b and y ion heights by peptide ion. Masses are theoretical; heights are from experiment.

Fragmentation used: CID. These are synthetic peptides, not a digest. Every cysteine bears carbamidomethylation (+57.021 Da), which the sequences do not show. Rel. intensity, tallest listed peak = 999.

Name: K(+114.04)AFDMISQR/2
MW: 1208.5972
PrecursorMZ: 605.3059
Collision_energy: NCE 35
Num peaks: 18
175.119 20 y1
303.178 50 y2
314.182 270 b2
390.210 609 y3
410.705 20 b6^2+
448.718 10 y7^2+
461.251 320 b3
503.294 260 y4
518.250 20 b8^2+
576.278 410 b4
634.334 370 y5
707.318 140 b5
749.361 470 y6
820.402 360 b6
896.429 999 y7
907.434 70 b7
967.467 130 y8
1035.493 50 b8

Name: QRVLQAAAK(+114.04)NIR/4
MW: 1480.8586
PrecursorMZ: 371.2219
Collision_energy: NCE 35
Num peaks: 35
143.087 30 b2^2+
175.119 190 y1
192.621 20 b3^2+
215.466 20 y4^3+
239.145 20 y5^3+
249.163 110 b4^2+
262.824 50 y6^3+
285.167 40 b2
286.503 80 y7^3+
288.203 150 y2
313.193 470 b5^2+
322.696 90 y4^2+
329.189 110 y8^3+
348.711 200 b6^2+
358.214 370 y5^2+
360.881 120 b9^3+
384.235 220 b3
393.733 669 y6^2+
398.895 40 b10^3+
402.246 300 y3
419.748 120 b8^2+
429.251 999 y7^2+
436.590 60 b11^3+
451.941 80 y11^3+
493.281 170 y8^2+
497.319 200 b4
540.817 20 b9^2+
549.823 10 y9^2+
597.839 10 b10^2+
599.357 10 y10^2+
625.378 60 b5
644.384 50 y4
696.415 10 b6
715.421 40 y5
786.458 10 y6

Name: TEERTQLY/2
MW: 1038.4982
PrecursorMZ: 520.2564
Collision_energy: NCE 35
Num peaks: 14
182.081 350 y1
231.098 190 b2
295.165 290 y2
360.140 40 b3
373.177 80 b6^2+
405.211 10 y6^2+
423.224 20 y3
429.719 999 b7^2+
469.733 10 y7^2+
617.289 50 b5
680.373 70 y5
745.348 509 b6
809.415 440 y6
858.432 859 b7

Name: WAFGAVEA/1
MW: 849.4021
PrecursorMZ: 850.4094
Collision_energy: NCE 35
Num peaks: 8
405.192 30 b3
446.225 100 y5
462.214 20 b4
533.251 220 b5
593.293 280 y6
632.319 999 b6
664.330 20 y7
761.362 709 b7

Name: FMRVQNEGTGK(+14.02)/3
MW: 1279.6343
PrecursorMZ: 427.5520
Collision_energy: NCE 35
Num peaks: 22
218.150 40 y2
253.134 40 y5^2+
267.646 10 b4^2+
279.116 90 b2
310.156 30 y6^2+
319.198 60 y3
331.676 180 b5^2+
374.185 70 y7^2+
376.219 649 y4
388.697 100 b6^2+
435.217 40 b3
453.219 360 b7^2+
481.729 40 b8^2+
501.770 999 y9^2+
505.262 130 y5
532.253 30 b9^2+
534.286 50 b4
567.290 400 y10^2+
619.305 200 y6
662.344 90 b5
747.363 20 y7
776.387 30 b6

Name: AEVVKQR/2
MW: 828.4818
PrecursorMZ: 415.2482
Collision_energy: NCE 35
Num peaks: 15
175.119 180 y1
201.087 589 b2
264.163 20 b5^2+
265.674 60 y4^2+
300.155 420 b3
303.178 350 y2
315.208 999 y5^2+
328.192 20 b6^2+
379.730 250 y6^2+
399.224 629 b4
431.272 709 y3
527.319 30 b5
530.341 869 y4
629.409 599 y5
655.377 70 b6

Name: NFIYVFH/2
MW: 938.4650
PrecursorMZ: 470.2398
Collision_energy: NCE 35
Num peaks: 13
156.077 190 y1
262.119 400 b2
303.145 40 y2
339.684 30 y5^2+
375.203 460 b3
402.214 70 y3
413.218 90 y6^2+
538.266 40 b4
565.277 679 y4
637.334 40 b5
678.361 999 y5
784.403 70 b6
825.429 20 y6

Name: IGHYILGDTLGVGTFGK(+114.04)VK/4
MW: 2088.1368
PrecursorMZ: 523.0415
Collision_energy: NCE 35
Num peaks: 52
246.181 30 y2
265.157 10 y6^3+
273.174 30 y4^2+
284.164 10 y7^3+
292.663 40 b5^2+
308.172 20 b3
336.194 70 y9^3+
346.708 190 y5^2+
349.205 150 b6^2+
373.889 50 y10^3+
377.716 40 b7^2+
397.232 70 y6^2+
407.571 60 y11^3+
425.743 160 y7^2+
435.229 80 b8^2+
445.914 40 y12^3+
464.921 100 y13^3+
471.235 400 b4
475.277 90 y8^2+
485.753 320 b9^2+
488.319 90 y3
502.616 30 y14^3+
503.788 999 y9^2+
540.310 30 y15^3+
542.295 110 b10^2+
545.341 380 y4
560.330 150 y10^2+
570.806 170 b11^2+
584.319 160 b5
594.665 30 y16^3+
610.854 150 y11^2+
615.328 70 b17^3+
620.340 200 b12^2+
640.351 140 y17^3+
648.851 100 b13^2+
659.358 280 y18^3+
668.367 60 y12^2+
692.409 280 y5
696.878 180 y13^2+
697.403 360 b6
699.375 240 b14^2+
753.420 70 y14^2+
754.425 30 b7
793.457 140 y6
801.420 30 b16^2+
809.962 30 y15^2+
850.478 50 y7
869.452 30 b8
922.489 40 b17^2+
970.499 60 b9
972.023 20 b18^2+
988.534 10 y18^2+